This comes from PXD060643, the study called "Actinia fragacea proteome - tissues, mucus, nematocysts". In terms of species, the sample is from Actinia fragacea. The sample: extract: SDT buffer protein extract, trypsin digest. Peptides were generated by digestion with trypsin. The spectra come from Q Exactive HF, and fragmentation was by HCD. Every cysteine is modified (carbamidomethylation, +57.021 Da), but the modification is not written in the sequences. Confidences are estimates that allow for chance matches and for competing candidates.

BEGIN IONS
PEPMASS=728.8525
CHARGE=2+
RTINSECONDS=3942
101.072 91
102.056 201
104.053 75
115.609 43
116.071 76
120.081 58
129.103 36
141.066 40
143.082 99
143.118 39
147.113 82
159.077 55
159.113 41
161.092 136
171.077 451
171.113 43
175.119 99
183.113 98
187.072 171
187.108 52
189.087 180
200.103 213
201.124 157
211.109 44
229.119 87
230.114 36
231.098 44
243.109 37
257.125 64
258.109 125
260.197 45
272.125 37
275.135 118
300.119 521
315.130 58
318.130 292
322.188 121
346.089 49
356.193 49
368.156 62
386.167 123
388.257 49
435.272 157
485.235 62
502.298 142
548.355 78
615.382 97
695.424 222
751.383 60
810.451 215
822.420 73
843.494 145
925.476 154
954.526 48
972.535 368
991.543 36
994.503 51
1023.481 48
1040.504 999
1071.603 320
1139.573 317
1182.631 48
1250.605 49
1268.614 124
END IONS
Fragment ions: 175.119 (y1 +R), 322.188 (y2 +F), 435.272 (y3 +I), 548.355 (y4 +I), 695.424 (y5 +F), 810.451 (y6 +D), 925.476 (y7 +D), 1040.504 (y8 +N(+0.98)), 1139.573 (y9 +V), 1268.614 (y10 +E), 189.087 (b2 +ST), 318.130 (b3 +E), 1023.481 (y8-NH3), 1250.605 (y10-H2O), 171.077 (b2-H2O), 300.119 (b3-H2O), 161.092 (a2), 201.124 (int EV-CO), 211.109 (int EV-H2O), 229.119 (int EV), 231.098 (int TE), 346.089 (int N(+0.98)DD), 102.056 (Imm-E), 120.081 (Imm-F)
Sequence: STEVN(+0.98)DDFIIFR
How sure: 0.99
Other possibilities: -
Modified residues: deamidation on N5 | Molecular formula: C65H97N15O23 | Calculated mass: 1455.6882 Da | Mass error: +1.6 ppm | Bonds covered: 10 of 11 | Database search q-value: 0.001 | Protein match: ZP domain-containing protein-like (LOC116301744, A0A6P8IIX3) | Position in protein: 76-87 | Precursor neutral mass: 1455.690 Da | Order not shown by the fragments: S1-T2